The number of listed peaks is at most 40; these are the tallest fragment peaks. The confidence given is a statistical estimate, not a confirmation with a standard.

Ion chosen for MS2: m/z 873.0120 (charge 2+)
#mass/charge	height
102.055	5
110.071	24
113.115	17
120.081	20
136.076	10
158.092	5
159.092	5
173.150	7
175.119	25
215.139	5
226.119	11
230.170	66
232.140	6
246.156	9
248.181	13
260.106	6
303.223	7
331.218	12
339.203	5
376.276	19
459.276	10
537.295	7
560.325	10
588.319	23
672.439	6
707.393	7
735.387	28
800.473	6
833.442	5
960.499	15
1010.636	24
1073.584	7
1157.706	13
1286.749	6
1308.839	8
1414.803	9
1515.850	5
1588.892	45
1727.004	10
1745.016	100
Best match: (+229.16)-TQEFPQILTLIGR
Confidence in the match: 0.99
Chemical formula: C77[13C]4H134N19[15N]O22; Calculated mass: 1744.0086 Da; Intensity explained: 66%; Cleavages seen: 8 of 12; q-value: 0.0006; Protein match: Endoplasmic reticulum aminopeptidase 1 (ERAP1, Q9NZ08); Residues the ladder does not order: P5-Q6, L8-I11
Labelled peaks: y1 +R = 175.119; y2 +G = 232.140; y6 = 672.439; y9 +PQI = 1010.636; y10 +F = 1157.706; y11 +E = 1286.749; y12 +Q = 1414.803; b1 +(+229.16)-T = 331.218; b2 +Q = 459.276; b3 +E = 588.319; b4 +F = 735.387; b6 +PQ = 960.499; b7 +I = 1073.584; y1-NH3 = 158.092; a1 = 303.223; a3 = 560.325; a4 = 707.393; prec = 1745.016; int. PQI = 339.203; imm E = 102.055; imm F = 120.081; intact tag = 230.170

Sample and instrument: The sample was sourced from Homo sapiens. Conditions of this sample: material: esophageal biopsy; multiplexed: Barrett's esophagus, paired adjacent normal and non-Barrett's control biopsies. The digesting enzyme was trypsin. MS instrument: Q Exactive HF-X. Fragment m/z values are singly charged equivalents where a charge could be assigned, and as recorded otherwise.